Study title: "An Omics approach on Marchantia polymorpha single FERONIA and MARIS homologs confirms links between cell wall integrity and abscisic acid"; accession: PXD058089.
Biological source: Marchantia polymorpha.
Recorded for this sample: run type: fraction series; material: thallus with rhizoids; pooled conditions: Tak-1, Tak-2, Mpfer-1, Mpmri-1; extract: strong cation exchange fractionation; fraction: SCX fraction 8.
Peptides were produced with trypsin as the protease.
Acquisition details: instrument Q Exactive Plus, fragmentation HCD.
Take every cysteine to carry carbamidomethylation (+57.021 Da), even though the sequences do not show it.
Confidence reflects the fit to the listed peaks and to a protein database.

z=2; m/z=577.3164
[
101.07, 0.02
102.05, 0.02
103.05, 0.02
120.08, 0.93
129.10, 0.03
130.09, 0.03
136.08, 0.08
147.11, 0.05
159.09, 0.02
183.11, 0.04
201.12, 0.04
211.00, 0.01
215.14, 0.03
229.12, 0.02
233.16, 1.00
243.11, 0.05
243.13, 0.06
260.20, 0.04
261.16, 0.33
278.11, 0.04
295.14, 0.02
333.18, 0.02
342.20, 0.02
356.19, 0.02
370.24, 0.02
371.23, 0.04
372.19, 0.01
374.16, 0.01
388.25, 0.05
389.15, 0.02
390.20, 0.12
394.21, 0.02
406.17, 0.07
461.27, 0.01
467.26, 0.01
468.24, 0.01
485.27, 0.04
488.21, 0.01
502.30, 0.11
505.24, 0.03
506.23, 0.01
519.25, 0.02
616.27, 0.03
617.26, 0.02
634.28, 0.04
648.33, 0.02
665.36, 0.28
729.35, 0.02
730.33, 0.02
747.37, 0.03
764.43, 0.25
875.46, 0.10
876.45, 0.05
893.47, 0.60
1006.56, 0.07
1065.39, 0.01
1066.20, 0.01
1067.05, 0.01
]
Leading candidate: FLEVYNQLK
Confidence in the match: secure, 99%
Backbone bonds with an ion: 8 of 8
Neutral mass: 1152.618 Da
Order not fixed by the main ion series: none
Interpreted peaks: y1 (147.11), y2 (260.20), y3 (388.25), y4 (502.30), y5 (665.36), y5 2+ (333.18), y6 (764.43), y7 (893.47), y8 (1006.56), b2 (261.16), b3 (390.20), y1-H2O (129.10), y1-NH3 (130.09), y3-H2O (370.24), y3-NH3 (371.23), y4-NH3 (485.27), y5-NH3 (648.33), y7-H2O (875.46), y7-NH3 (876.45), b3-H2O (372.19), a2 (233.16), int EV-CO (201.12), int LE-CO (215.14), int EV (229.12), int NQ (243.11), int LE (243.13), int YN (278.11), int LEV (342.20), int NQL (356.19), int YNQ (406.17), int VYNQ (505.24), int EVYN (506.23), int YNQL (519.25), imm Q (101.07), imm E (102.05), imm F (120.08), imm Y (136.08)